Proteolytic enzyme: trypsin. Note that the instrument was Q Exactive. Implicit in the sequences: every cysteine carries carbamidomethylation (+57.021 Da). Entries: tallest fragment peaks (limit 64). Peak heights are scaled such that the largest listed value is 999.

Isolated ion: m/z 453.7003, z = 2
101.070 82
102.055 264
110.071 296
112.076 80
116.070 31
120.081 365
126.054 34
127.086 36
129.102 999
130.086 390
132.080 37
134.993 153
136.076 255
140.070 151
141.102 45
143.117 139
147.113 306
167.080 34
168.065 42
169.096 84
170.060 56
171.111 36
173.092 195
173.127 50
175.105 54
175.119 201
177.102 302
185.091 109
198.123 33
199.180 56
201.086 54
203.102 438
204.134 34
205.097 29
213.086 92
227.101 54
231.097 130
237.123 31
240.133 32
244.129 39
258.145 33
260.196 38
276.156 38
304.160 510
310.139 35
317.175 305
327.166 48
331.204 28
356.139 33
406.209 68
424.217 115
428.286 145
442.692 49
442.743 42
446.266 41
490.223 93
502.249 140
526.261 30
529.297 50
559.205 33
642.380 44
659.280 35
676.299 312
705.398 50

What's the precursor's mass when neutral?
In daltons, 905.386, from (m/z − 1.00728) × 2.

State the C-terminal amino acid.
Arginine, R.

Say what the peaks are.
- 304.160: y2
- 203.102: a2
- 676.299: y5
- 102.055: imm E
- 175.119: y1
- 231.097: b2
- 490.223: y4
- 213.086: b2-H2O
- 659.280: y5-NH3

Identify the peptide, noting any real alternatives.
TEWADER
Estimated confidence: firm

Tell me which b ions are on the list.
b2.